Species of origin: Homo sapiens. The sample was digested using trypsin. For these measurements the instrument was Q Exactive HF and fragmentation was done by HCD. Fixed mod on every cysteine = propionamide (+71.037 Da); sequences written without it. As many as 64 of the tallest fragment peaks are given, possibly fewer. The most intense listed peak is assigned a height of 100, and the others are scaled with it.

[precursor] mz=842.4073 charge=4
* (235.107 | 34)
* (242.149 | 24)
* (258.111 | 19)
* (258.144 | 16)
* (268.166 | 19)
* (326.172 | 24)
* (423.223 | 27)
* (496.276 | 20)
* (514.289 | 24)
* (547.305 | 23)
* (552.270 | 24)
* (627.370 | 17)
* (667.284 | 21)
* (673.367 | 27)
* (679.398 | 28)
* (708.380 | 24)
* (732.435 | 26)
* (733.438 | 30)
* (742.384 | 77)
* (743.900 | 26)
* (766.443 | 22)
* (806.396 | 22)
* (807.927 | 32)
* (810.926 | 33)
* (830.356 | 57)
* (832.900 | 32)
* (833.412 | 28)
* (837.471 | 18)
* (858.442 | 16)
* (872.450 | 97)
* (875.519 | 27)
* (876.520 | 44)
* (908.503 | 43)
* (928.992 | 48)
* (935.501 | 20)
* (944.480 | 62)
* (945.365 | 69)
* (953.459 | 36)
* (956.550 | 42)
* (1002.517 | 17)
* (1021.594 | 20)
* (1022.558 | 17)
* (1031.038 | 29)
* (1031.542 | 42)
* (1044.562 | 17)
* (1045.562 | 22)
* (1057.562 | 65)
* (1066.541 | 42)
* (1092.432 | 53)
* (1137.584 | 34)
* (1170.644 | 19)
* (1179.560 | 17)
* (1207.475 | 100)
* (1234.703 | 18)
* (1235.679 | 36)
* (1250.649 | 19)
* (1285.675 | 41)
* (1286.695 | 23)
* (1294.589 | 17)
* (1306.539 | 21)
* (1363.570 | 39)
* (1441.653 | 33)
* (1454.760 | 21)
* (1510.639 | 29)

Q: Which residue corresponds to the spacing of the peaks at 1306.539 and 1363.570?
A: With a residue mass of 57.021, glycine (G) matches the gap of 57.031.

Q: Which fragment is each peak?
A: 423.22 [y3 +FEK], 552.27 [y4 +E], 667.28 [y5 +D], 830.36 [y6 +Y], 945.37 [y7 +D], 1092.43 [y8 +F], 1207.48 [y9 +D], 1306.54 [y10 +V], 1363.57 [y11 +G], 1510.64 [y12 +F], 1045.56 [b10], 1286.70 [b12 +LQ], 708.38 [b13^2+ +E], 743.90 [b14^2+ +A], 496.28 [b14^3+], 807.93 [b15^2+ +Q], 872.45 [b16^2+ +E], 928.99 [b17^2+ +I], 1002.52 [b18^2+ +F], 1031.04 [b19^2+ +G], 258.14 [y2-18], 1441.65 [y25-18^2+], 514.29 [b10-18^2+], 242.15 [internal LQ], 258.11 [internal QE], 268.17 [internal LPG], 1031.54 [b19^2+ M+1]

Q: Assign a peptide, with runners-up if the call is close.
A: KKLPGYTDAALQEAQEIFGVDFDYDEFEK
How sure: confident, 99%

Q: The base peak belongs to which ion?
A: The peak at m/z 1207.475 is y9: the last 9 residues (DFDYDEFEK), charge 1+.

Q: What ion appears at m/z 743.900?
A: m/z 743.900 = b14^2+; the first 14 residues (KKLPGYTDAALQEA), charge 2+.

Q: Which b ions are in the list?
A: b10, b12, b13, b14, b15, b16, b17, b18 and b19.